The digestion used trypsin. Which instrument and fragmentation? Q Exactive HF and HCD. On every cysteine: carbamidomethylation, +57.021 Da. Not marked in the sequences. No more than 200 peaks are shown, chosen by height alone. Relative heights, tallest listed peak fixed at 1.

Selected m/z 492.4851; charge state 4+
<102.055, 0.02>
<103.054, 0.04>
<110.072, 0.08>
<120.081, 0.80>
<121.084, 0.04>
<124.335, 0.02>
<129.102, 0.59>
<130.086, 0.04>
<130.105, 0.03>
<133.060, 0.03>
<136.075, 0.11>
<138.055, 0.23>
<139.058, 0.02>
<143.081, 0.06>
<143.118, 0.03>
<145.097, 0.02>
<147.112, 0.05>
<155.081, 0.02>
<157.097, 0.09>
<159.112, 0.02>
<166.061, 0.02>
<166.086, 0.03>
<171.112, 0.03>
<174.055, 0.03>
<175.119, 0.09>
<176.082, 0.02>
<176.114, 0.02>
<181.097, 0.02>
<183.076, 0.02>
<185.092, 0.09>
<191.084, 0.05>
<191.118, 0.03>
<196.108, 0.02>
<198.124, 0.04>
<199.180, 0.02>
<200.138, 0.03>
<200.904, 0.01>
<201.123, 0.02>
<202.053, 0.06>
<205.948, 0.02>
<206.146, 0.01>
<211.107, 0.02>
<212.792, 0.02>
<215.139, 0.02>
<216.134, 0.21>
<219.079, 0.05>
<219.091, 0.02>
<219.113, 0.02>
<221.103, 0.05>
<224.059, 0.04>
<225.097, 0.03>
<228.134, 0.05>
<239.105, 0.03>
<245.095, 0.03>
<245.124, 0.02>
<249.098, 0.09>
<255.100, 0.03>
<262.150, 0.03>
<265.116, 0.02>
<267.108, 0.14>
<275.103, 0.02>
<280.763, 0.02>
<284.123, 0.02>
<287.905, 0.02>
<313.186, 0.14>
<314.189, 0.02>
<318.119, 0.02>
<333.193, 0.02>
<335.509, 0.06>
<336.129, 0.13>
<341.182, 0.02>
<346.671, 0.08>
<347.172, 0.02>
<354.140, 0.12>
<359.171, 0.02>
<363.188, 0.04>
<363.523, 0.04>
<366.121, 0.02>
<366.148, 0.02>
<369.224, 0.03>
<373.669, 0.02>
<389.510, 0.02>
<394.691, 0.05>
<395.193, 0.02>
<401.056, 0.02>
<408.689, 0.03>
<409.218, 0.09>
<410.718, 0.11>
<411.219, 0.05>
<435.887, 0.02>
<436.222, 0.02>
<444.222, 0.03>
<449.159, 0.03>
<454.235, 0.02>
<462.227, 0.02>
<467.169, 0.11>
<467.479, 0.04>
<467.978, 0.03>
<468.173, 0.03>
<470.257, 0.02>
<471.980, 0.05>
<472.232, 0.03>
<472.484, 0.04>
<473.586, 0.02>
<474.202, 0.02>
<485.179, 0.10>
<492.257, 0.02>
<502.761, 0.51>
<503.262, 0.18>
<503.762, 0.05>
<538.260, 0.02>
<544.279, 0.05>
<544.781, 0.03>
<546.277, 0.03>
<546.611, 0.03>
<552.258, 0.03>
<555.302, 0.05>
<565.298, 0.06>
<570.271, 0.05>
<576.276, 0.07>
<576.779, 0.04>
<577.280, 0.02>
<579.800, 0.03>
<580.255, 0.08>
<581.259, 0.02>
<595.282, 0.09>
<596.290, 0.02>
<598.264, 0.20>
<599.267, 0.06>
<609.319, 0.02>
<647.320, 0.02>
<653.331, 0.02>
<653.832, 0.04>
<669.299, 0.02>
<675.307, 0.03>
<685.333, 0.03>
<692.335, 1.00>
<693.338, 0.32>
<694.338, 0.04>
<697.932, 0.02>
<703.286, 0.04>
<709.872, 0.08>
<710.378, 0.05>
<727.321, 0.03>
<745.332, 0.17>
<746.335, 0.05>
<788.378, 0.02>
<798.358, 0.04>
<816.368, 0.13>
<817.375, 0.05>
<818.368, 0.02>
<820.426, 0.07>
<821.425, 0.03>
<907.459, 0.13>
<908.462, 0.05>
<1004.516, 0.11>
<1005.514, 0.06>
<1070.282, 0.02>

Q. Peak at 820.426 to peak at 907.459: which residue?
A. A gap of 87.033 fits serine (S), residue mass 87.032.

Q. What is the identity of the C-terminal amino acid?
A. That is arginine (R).

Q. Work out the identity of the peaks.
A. 102.055 is a1; 110.072 is imm(H); 120.081 is imm(F); 121.084 is imm(F) isotope; 155.081 is internal-PG; 157.097 is internal-PS-CO; 175.119 is y1; 185.092 is internal-PS; 191.084 is internal-SM-CO; 191.118 is internal-FA-CO; 196.108 is y3-H2O 2+; 198.124 is internal-SK-H2O; 216.134 is internal-SK; 219.079 is internal-SM; 219.113 is internal-FA; 225.097 is internal-HS; 245.095 is internal-M[Oxidation]P; 245.124 is y2-NH3; 249.098 is b2-H2O; 262.150 is y2; 267.108 is b2; 284.123 is internal-PGE; 313.186 is internal-PSK; 314.189 is internal-PSK isotope; 335.509 is y9 3+; 336.129 is b3-H2O; 346.671 is y6 2+; 347.172 is y6 2+ isotope; 354.140 is b3; 366.148 is internal-FAM[Oxidation]; 408.689 is b7 2+; 409.218 is y3; 410.718 is y7 2+; 411.219 is y7 2+ isotope; 454.235 is y8 2+; 467.169 is b4-H2O; 468.173 is b4-H2O isotope; 485.179 is b4; 502.761 is y9 2+; 503.262 is y9 2+ isotope; 503.762 is y9 2+ 2nd isotope; 538.260 is y4; 544.279 is y10-CH4SO 2+; 544.781 is y10-CH4SO 2+ isotope; 570.271 is a5; 576.276 is y10 2+; 576.779 is y10 2+ isotope; 577.280 is y10 2+ 2nd isotope; 580.255 is b5-H2O; 581.259 is b5-H2O isotope; 595.282 is y5; 596.290 is y5 isotope; 598.264 is b5; 599.267 is b5 isotope; 653.331 is y12-CH4SO 2+; 653.832 is y12-CH4SO 2+ isotope; 675.307 is y6-NH3; 685.333 is y12 2+; 692.335 is y6; 693.338 is y6 isotope; 694.338 is y6 2nd isotope; 727.321 is b6-H2O; 745.332 is b6; 746.335 is b6 isotope; 788.378 is a7; 798.358 is b7-H2O; 816.368 is b7; 817.375 is b7 isotope; 820.426 is y7; 821.425 is y7 isotope; 907.459 is y8; 908.462 is y8 isotope; 1004.516 is y9; 1005.514 is y9 isotope

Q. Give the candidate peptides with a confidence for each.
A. {"EHSMIFAM[Oxidation]PSKPGEFSR": 0.99}

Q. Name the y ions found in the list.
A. y1, y2, y3, y4, y5, y6, y7, y8, y9, y10 and y12.

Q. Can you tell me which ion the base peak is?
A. For m/z 692.335, the assignment is y6: the last 6 residues (PGEFSR), charge 1+.